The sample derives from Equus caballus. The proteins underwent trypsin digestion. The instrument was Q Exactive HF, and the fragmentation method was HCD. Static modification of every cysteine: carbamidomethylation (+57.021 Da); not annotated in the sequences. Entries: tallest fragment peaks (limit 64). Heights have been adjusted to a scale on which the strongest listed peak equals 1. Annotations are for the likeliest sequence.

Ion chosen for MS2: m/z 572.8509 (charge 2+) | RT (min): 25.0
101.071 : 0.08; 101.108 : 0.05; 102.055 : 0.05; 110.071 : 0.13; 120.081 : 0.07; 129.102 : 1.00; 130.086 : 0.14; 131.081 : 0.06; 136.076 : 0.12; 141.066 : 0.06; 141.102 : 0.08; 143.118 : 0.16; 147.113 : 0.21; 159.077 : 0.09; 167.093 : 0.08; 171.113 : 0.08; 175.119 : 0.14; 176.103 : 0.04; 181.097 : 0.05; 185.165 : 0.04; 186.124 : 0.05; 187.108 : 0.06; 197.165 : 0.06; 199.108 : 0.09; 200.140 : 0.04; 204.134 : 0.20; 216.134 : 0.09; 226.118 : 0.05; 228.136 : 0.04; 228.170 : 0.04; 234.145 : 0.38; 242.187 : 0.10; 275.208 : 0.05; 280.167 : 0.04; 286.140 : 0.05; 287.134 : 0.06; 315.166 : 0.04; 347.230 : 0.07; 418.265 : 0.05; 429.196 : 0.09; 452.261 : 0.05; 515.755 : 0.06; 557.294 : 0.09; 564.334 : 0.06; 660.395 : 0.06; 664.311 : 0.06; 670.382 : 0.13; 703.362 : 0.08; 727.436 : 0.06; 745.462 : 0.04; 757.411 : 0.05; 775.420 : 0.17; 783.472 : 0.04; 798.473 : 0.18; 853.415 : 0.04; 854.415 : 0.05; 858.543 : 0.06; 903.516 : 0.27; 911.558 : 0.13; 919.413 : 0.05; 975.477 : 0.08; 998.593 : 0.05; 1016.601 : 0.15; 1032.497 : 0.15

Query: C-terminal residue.
Lysine, K.

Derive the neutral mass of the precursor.
1143.687 Da = 2 × (m/z − 1.00728).

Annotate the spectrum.
147.113	y1 +K
234.145	y2 +S
347.230	y3 +I
418.265	y4 +A
660.395	y6 +EL
775.420	y7 +D
903.516	y8 +K
452.261	y8++
1016.601	y9 +L
242.187	b2 +KL
727.436	b6
798.473	b7 +A
911.558	b8 +I
998.593	b9 +S
129.102	y1-H2O
130.086	y1-NH3
216.134	y2-H2O
757.411	y7-H2O
101.108	a1
564.334	parent-NH3++
429.196	internal DELA
102.055	imm E

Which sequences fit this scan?
KLKDELAISK
Match probability: 0.99

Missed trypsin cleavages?
2 missed, following K1 and K3.

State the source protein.
B-cell receptor-associated protein (BCAP31, A0A3Q2HD05), residues 210 to 219.

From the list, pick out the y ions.
y1, y2, y3, y4, y6, y7, y8 and y9.

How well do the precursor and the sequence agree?
Since the calculated m/z is 572.8504, the error works out to +0.8 ppm.